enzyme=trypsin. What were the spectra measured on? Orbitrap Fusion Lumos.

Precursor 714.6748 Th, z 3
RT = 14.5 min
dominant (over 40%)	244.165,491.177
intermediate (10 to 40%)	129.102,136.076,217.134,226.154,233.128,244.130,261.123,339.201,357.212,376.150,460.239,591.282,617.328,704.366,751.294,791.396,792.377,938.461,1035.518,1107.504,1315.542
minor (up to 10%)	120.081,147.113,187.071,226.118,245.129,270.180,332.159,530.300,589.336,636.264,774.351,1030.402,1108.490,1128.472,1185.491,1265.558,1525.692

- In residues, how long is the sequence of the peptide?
  A total of 18 residues.

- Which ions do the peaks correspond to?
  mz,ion
120.081,immonium F
129.102,y1-H2O
136.076,immonium Y
147.113,y1
217.134,internal-PF-CO
226.118,b2-H2O
226.154,y2-H2O
233.128,internal-PY-CO
244.130,b2
244.165,y2
245.129,internal-PF
261.123,internal-PY
332.159,internal-PFS
339.201,b3-H2O
357.212,b3
376.150,internal-PYD
460.239,y4
491.177,internal-PYDD
589.336,a5
591.282,y5
617.328,b5
636.264,internal-PYPYD
704.366,y6
751.294,internal-PYPYDD
791.396,y7
938.461,y8
1035.518,y9
1107.504,b9
1265.558,y11
1525.692,y13

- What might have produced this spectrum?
  #1 DKLPYPYDDPFSLMTDPK, probability 99%

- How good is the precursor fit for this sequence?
  The calculated value is m/z 714.6748, and the resulting error is -0.1 ppm.

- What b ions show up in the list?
  b2, b3, b5 and b9.

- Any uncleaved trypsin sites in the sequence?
  Yes; the enzyme missed 1, after K2.

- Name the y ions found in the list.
  y1, y2, y4, y5, y6, y7, y8, y9, y11 and y13.